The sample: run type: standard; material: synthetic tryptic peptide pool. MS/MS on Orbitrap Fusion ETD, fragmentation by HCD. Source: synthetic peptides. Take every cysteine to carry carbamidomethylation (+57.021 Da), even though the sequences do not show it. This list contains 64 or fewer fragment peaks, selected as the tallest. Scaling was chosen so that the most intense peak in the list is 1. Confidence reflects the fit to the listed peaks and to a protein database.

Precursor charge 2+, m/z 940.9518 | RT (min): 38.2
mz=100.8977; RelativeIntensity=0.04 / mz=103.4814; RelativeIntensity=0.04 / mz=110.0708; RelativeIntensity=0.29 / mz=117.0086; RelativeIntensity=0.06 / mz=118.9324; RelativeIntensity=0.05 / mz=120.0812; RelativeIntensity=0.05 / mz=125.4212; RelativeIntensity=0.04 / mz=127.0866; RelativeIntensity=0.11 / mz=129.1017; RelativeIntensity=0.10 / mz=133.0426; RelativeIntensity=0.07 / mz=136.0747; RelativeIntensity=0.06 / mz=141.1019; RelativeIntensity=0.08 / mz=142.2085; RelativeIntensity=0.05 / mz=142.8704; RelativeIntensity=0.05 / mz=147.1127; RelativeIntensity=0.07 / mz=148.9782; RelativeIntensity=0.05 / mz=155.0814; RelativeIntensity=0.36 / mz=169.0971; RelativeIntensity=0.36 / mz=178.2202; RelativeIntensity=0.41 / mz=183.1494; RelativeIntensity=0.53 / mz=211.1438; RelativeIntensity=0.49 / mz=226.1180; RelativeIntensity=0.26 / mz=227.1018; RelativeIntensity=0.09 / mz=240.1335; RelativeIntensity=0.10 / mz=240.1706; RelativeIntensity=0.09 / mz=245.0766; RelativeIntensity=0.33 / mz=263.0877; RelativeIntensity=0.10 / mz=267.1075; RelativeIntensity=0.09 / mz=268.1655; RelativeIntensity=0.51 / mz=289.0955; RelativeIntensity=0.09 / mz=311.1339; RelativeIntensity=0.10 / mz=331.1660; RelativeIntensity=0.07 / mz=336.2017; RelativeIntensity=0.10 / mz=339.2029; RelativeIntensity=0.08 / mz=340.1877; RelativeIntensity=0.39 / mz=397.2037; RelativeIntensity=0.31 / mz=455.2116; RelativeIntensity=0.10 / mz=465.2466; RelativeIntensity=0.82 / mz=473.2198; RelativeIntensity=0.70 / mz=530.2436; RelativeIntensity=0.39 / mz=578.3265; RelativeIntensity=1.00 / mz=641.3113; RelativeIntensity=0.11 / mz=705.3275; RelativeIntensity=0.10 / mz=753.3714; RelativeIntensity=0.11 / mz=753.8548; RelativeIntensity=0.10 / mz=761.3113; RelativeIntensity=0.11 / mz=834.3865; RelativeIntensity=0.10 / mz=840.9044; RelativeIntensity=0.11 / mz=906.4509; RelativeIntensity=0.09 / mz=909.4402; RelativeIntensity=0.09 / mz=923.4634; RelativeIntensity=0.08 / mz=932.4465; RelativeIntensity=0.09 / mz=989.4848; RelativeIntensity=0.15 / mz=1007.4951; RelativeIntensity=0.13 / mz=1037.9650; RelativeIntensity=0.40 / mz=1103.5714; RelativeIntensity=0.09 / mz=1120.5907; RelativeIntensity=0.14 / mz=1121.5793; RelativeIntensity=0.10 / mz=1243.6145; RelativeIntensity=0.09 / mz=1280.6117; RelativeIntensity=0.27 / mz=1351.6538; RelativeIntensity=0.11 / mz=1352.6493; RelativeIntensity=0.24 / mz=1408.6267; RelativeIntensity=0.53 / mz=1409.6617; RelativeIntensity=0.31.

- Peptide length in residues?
  17 residues long.

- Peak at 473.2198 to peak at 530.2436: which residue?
  Gap: 57.0238 | Match: glycine (G) | Residue mass: 57.0215

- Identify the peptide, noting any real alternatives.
  VVHELPACTLCAGPLED (confidence 99%)

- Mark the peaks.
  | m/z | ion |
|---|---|
| 110.0708 | H immonium |
| 127.0866 | internal-GP-CO |
| 133.0426 | C(cam) immonium |
| 141.1019 | internal-PA-CO |
| 155.0814 | internal-GP |
| 169.0971 | internal-PA |
| 183.1494 | internal-LP-CO |
| 211.1438 | internal-LP |
| 226.1180 | internal-AGP |
| 245.0766 | y(2)-H2O |
| 263.0877 | y(2) |
| 267.1075 | internal-HE |
| 268.1655 | internal-GPL |
| 289.0955 | internal-CAG |
| 336.2017 | b(3) |
| 339.2029 | internal-AGPL |
| 340.1877 | internal-ELP |
| 397.2037 | internal-GPLE |
| 455.2116 | y(4)-H2O |
| 465.2466 | b(4) |
| 473.2198 | y(4) |
| 530.2436 | y(5) |
| 578.3265 | b(5) |
| 753.3714 | b(14)^2 |
| 761.3113 | y(7) |
| 906.4509 | b(8) |
| 932.4465 | parent-NH3^2 |
| 989.4848 | b(9)-H2O |
| 1007.4951 | b(9) |
| 1120.5907 | b(10) |
| 1121.5793 | b(10) M+1 |
| 1280.6117 | b(11) |
| 1351.6538 | b(12) |

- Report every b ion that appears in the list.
  b3, b4, b5, b8, b9, b10, b11, b12 and b14.

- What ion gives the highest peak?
  The peak at m/z 578.3265 is b(5): the first 5 residues (VVHEL), charge 1+.